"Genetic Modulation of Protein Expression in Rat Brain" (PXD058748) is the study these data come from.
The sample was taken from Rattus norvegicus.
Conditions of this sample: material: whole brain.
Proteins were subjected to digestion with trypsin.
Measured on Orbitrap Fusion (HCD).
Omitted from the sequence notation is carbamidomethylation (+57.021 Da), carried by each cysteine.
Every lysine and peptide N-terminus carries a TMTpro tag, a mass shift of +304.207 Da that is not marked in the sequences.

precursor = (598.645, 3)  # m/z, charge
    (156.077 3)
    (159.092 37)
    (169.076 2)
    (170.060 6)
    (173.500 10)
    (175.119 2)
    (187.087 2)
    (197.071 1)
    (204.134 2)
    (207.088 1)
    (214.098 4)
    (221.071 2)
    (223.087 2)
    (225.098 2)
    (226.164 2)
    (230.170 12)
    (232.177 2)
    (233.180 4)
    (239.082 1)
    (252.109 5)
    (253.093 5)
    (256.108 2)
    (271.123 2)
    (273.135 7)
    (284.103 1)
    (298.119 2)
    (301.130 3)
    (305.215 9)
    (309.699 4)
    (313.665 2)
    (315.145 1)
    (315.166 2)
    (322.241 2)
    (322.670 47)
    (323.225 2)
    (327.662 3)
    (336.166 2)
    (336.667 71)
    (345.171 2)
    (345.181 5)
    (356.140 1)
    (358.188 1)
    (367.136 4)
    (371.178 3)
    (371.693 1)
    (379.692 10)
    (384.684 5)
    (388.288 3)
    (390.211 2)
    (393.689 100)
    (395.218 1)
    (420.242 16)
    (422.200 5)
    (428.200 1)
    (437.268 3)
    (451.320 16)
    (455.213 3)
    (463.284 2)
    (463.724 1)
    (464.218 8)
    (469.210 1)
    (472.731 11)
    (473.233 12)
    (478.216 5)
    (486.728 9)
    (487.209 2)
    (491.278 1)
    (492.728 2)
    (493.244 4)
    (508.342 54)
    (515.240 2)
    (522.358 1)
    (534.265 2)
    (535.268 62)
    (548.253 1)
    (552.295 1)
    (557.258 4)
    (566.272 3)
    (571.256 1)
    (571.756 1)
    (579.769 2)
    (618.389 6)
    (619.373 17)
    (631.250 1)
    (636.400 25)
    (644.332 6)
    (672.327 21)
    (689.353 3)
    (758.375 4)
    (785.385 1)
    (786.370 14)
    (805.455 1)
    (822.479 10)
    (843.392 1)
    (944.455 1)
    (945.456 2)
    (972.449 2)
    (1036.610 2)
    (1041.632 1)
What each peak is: y1 +K (451.320); y1^2 (226.164); y2 +G (508.342); y3 +Q (636.400); y4 +W (822.479); b1 +D (420.242); b2 +D (535.268); b3 +H (672.327); b3^2 (336.667); b4 +N (786.370); b4^2 (393.689); b5 +W (972.449); b5^2 (486.728); b6^2 +W (579.769); y3-H2O (618.389); y3-NH3 (619.373); y4-NH3 (805.455); b3-H2O^2 (327.662); b4-H2O^2 (384.684); b5-NH3^2 (478.216); b6-NH3^2 (571.256); a3 (644.332); a4 (758.375); a5 (944.455); DH-CO internal (225.098); HN internal (252.109); DH internal (253.093); NW-CO internal (273.135); NW internal (301.130); WQ internal (315.145); DHN internal (367.136); NWW internal (487.209); immonium W (159.092); cleaved tag (305.215); b6-NH3^2 iso1 (571.756); a5 iso1 (945.456)
Best hit: DDHNWWQGK
ID confidence: 99%
PTMs: only the fixed ones
Formula: C69[13C]14H118N18[15N]4O22
Monoisotopic mass: 1792.9142 Da
Cleavages seen: 8 of 8
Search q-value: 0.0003
Organism: Rattus norvegicus
Precursor neutral mass: 1792.913 Da